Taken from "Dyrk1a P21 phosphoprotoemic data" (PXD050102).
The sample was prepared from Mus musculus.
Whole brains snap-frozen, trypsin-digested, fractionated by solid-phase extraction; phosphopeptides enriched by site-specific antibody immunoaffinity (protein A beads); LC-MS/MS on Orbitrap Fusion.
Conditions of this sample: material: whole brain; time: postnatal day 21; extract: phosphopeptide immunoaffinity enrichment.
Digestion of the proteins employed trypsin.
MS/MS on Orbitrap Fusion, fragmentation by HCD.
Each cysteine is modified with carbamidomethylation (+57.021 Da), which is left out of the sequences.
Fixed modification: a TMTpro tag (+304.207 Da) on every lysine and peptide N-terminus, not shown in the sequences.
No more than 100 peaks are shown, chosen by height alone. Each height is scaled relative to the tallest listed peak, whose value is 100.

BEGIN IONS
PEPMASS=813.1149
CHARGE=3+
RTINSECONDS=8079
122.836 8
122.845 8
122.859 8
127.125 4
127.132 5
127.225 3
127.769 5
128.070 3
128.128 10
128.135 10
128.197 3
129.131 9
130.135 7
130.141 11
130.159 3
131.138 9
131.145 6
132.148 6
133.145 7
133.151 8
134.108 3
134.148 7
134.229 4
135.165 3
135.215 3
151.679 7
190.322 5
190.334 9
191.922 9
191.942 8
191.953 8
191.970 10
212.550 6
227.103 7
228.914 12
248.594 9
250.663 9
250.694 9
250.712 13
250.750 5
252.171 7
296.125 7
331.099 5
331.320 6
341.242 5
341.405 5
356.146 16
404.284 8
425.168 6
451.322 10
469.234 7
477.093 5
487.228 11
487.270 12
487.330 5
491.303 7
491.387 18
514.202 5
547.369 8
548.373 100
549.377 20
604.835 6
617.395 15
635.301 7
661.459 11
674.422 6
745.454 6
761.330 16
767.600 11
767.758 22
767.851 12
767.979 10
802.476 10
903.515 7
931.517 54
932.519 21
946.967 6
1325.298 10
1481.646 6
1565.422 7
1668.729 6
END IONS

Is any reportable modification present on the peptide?
Yes, it bears phosphorylation on S11.

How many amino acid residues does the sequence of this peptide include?
Peptide length = 18 residues.

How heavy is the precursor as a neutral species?
2436.323 Da, found by subtracting 1.00728 from the m/z and multiplying the difference by 3.

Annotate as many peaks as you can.
451.322 y1, 548.373 y2, 661.459 y3, 404.284 b1, 617.395 b4, 674.422 b5, 745.454 b6, 802.476 b7, 931.517 b8, 356.146 PEE internal, 469.234 PEEL internal, 127.125 reporter, 127.132 reporter, 128.128 reporter, 128.135 reporter, 129.131 reporter, 130.135 reporter, 130.141 reporter, 131.138 reporter, 131.145 reporter, 132.148 reporter, 133.145 reporter, 133.151 reporter, 134.148 reporter, 549.377 y2 M+1, 932.519 b8 M+1

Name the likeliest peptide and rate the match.
#1 VAAAGAGEPLS[Phospho]PEELLPK	99%

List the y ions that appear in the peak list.
y1, y2 and y3.

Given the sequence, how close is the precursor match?
Since the calculated m/z is 813.1127, the error works out to +2.7 ppm.

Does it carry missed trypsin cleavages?
Missed cleavages: none.

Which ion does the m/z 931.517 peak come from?
m/z 931.517 corresponds to b8, i.e. the first 8 residues (VAAAGAGE), charge 1+.